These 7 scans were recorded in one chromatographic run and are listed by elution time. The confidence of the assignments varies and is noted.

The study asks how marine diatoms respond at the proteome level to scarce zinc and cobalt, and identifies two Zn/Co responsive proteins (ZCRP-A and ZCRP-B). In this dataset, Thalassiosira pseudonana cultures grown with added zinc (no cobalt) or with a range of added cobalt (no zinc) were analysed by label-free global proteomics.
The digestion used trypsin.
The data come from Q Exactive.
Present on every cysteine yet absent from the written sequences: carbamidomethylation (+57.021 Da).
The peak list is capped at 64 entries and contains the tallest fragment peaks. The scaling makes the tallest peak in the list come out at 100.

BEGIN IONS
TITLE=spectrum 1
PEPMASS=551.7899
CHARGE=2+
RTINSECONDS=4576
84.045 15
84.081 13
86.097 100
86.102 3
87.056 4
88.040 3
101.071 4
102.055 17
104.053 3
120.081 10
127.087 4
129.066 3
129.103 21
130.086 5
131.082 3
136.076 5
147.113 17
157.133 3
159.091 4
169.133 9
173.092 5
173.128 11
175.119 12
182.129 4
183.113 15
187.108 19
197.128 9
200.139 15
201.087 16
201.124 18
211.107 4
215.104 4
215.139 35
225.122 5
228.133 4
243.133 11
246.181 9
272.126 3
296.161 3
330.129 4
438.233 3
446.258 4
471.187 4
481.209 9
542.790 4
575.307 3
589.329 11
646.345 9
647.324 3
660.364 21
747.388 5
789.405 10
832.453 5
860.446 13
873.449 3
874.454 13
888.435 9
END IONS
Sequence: ELAEATELAR
Probability correct: 0.85
Next best: other (prob. 0.15)
Mods: none | Calculated monoisotopic mass: 1101.5666 Da
Peak labels:
imm L/I: 86.10
a2: 215.14
y6: 660.36
a1: 102.06
internal-AE: 201.09
imm E-H2O: 84.05
y8: 860.45
y1: 175.12
b2: 243.13
y5: 589.33
y7: 789.41
b2-H2O: 225.12
internal-AT: 173.09
precursor-H2O²⁺: 542.79
b3-H2O: 296.16
internal-AEA: 272.13

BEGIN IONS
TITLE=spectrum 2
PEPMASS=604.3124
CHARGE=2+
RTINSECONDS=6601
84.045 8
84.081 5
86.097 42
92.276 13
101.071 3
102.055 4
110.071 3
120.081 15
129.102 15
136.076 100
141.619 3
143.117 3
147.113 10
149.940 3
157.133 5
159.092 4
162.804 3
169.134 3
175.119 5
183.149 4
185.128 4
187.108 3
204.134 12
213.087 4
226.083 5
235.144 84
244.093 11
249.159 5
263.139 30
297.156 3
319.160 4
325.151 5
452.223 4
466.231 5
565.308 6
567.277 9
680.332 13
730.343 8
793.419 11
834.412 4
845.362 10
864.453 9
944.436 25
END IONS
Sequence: ENVALDIGGYR picked at isotope +1
Probability correct: 0.99
Mods: none | Calculated monoisotopic mass: 1205.6041 Da | Protein match: Phosphoserine transaminase (THAPSDRAFT_3018, B8BW06)
Peak labels:
imm Y: 136.08
imm L/I: 86.10
y6: 680.33
y7: 793.42
b2: 244.09
y8: 864.45
imm E-H2O: 84.05
y5: 565.31
y1: 175.12
internal-AL-CO: 157.13
b2-H2O: 226.08
b3-H2O: 325.15
internal-AL: 185.13
a1: 102.06
y4: 452.22

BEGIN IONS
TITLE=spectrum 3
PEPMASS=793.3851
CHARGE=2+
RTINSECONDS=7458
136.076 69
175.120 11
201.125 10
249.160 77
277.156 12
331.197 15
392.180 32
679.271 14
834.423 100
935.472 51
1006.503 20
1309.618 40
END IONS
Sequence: YLDSTATPGGWVYR
Probability correct: 0.65
Next best: YLDTSATPGGWVYR (prob. 0.20)
The fragments do not clearly separate these candidates.
Peak labels (best match):
y7: 834.42
a2: 249.16
imm Y: 136.08
y8: 935.47
y12: 1309.62
b3: 392.18
y9: 1006.50
b2: 277.16
y1: 175.12

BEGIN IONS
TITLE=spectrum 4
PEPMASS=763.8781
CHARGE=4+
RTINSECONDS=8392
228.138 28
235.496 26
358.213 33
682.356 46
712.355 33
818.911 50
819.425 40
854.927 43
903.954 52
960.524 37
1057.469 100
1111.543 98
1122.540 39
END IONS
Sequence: VVETDPAPYCIVAPDTVIHCEGEPVKR picked at isotope +1
Probability correct: 0.60
Next best: other (prob. 0.40)
Peak labels:
y9: 1111.54
y16²⁺: 903.95
y14²⁺: 818.91
b7: 712.36

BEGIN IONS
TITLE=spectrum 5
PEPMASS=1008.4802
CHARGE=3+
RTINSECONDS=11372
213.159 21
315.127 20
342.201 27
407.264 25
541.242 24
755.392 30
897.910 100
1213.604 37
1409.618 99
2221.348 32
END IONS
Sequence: VLEVNEALTDEP(ox)GMVNSNAEDDAWFIK picked at isotope +1
Probability correct: 0.35
Next best: VLEVNEALTDEPGM(ox)VNSNAEDDAWFIK picked at isotope +1 (prob. 0.25); other (prob. 0.40)
The doubt is over which residue is modified.
Peak labels (best match):
y12: 1409.62
b7: 755.39
b3: 342.20
y3: 407.26
b2: 213.16
internal-NEA: 315.13

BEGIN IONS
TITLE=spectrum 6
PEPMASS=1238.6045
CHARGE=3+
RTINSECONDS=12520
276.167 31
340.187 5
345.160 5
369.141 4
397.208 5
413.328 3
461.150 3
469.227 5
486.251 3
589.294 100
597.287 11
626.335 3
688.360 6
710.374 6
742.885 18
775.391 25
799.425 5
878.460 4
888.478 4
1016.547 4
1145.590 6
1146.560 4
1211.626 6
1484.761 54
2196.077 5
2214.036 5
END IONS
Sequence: MVNP(ox)ALDGLEGIDSNLTDDEIPLEEQISVPTDTR picked at isotope +1
Probability correct: 0.60
Next best: M(ox)VNPALDGLEGIDSNLTDDEIPLEEQISVPTDTR picked at isotope +1 (prob. 0.25); other (prob. 0.15)
The doubt is over which residue is modified.
Protein match: Carbamoyl-phosphate synthase (glutamine-hydrolyzing) (THAPSDRAFT_24248, B8C8T5)
Peak labels (best match):
y5: 589.29
y13: 1484.76
y2: 276.17
y7: 775.39
y13²⁺: 742.89
internal-PLEEQ: 597.29
y6: 688.36
internal-PLEEQI: 710.37
y10: 1145.59
y14²⁺: 799.43
internal-PLEE: 469.23
internal-EIP: 340.19
b3: 345.16
y9: 1016.55
y8: 888.48
internal-TDDE: 461.15

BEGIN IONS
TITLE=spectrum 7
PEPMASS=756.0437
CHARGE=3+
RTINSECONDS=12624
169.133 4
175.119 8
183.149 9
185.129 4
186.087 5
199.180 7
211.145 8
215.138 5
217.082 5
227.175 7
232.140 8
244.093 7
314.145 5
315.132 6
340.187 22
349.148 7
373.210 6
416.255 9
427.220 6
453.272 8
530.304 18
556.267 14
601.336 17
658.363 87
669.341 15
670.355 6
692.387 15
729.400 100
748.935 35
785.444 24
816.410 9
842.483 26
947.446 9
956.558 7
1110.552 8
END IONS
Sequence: TDPLELFMYANEIAGANAIGR
Probability correct: 0.99
Mods: none | Calculated monoisotopic mass: 2265.1100 Da | Protein match: Argininosuccinate synthase (ASSY, B5YLI4)
Peak labels:
y8: 729.40
y7: 658.36
y9: 842.48
internal-PLE: 340.19
y5: 530.30
y6: 601.34
b6: 669.34
b5: 556.27
b8: 947.45
y4: 416.26
b7: 816.41
internal-PL-CO: 183.15
y2: 232.14
y1: 175.12
internal-PL: 211.15
internal-PLEL: 453.27
internal-YAN: 349.15
internal-NE: 244.09
b4: 427.22
internal-AN: 186.09
internal-AGAN: 314.15
b2: 217.08
internal-IA: 185.13